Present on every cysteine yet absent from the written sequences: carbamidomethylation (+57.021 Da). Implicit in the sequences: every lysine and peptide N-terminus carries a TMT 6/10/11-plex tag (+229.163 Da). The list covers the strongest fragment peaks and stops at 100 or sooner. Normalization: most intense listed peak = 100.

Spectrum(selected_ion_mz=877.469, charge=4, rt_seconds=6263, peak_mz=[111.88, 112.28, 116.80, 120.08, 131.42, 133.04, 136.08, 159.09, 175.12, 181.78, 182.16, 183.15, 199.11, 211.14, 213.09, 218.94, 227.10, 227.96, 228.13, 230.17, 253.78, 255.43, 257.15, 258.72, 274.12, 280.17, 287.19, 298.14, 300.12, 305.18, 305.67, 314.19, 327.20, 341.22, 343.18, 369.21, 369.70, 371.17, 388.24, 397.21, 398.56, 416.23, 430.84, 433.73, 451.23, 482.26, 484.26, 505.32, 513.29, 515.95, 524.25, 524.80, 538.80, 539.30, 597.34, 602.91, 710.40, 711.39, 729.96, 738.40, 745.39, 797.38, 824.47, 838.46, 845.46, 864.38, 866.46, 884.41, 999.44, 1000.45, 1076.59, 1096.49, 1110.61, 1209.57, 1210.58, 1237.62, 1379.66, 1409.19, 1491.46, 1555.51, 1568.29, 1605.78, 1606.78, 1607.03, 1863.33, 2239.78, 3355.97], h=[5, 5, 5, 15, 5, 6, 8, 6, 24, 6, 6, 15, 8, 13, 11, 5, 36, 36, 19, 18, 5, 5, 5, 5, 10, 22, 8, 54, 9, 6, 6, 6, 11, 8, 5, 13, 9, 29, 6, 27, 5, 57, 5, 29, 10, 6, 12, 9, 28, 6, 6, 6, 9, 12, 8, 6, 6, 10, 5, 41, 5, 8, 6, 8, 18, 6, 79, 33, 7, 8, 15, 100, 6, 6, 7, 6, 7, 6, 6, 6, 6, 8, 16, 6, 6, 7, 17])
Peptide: GEPPQQPICILNIVLPEAVIPDSTTAFSDR, secure, 99%
Share of listed intensity explained: 66%
Bonds covered: 14 of 29
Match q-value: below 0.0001
Organism: Drosophila melanogaster
Observed mass: 3505.847 Da
Residues the ladder does not order: P4-Q5, P7-I8, C9-L15, P16-V19, T24-A26, F27-D29
Ions assigned: 120.08 Imm-F; 133.04 Imm-C(cam); 175.12 y1; 183.15 internal PI-CO; 199.11 internal EP-CO; 211.14 internal PI; 213.09 internal PD; 227.10 internal EP; 228.13 internal LN; 230.17 tag ion; 274.12 internal IC; 287.19 b1; 298.14 internal PEA; 300.12 internal PDS; 327.20 internal NIV; 341.22 internal ILN; 371.17 internal PIC; 388.24 a2; 397.21 internal PEAV; 416.23 b2; 451.23 internal PPQQ; 484.26 internal PICI; 513.29 b3; 524.25 y4; 597.34 internal PICIL; 710.40 a5; 711.39 internal PICILN; 738.40 b5; 797.38 y7; 838.46 a6; 866.46 b6; 884.41 y8; 999.44 y9; 1076.59 b8; 1096.49 y10; 1209.57 y11; 1210.58 y11 iso1; 1605.78 y15

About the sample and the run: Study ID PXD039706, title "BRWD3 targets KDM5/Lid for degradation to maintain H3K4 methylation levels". Source organism: Drosophila melanogaster. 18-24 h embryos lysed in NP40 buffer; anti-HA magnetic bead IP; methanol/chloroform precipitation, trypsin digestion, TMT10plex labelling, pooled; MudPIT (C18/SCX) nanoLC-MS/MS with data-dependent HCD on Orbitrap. Sample conditions: material: embryos; time: 18-24 h after egg laying; extract: anti-HA immunoprecipitation; mixed conditions: BRWD3-HA IP and Oregon-R control IP, 3 replicates each. The digestion used trypsin. Mass spectrometer: Orbitrap Fusion. Fragmentation method: HCD.